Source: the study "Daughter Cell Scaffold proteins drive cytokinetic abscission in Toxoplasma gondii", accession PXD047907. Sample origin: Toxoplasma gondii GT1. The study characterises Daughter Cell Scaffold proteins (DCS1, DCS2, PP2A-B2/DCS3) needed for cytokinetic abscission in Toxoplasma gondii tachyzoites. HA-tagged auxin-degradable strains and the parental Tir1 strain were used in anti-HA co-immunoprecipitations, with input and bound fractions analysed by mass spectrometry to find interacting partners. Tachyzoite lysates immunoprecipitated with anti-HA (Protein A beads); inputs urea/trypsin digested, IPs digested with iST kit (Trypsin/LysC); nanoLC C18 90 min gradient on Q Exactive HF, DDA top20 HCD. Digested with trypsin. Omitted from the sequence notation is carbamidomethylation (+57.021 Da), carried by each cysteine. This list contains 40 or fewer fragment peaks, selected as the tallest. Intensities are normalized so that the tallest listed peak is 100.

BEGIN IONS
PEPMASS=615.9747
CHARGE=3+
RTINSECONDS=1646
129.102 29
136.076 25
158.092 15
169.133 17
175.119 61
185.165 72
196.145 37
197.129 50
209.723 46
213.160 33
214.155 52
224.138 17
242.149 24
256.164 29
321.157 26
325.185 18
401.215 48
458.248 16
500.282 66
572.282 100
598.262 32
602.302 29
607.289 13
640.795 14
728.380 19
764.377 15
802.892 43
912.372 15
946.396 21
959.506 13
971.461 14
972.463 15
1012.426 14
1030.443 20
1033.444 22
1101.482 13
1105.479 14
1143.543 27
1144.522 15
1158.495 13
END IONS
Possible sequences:
* QLPVQHGDNEIDVPER: 0.99
Chemical formula: C78H124N24O28; Error: +0.3 ppm; Source protein: Protease inhibitor PI2 (TGGT1_208450, A0A125YJP6); Protein positions: 248-263; Protein's organism: Toxoplasma gondii; Residues the ladder does not order: Q1-L2, P3-Q5, G7-D8, N9-E10, I11-D12, P14-E15
Assignments: 158.09 -> y1-NH3, 175.12 -> y1, 214.16 -> a2, 224.14 -> b2-H2O, 242.15 -> b2, 325.19 -> PVQ internal, 401.22 -> y3, 500.28 -> y4, 640.80 -> y11++, 728.38 -> y6, 802.89 -> y14++, 971.46 -> y8, 972.46 -> b9-NH3, 1101.48 -> b10-NH3, 1143.54 -> y10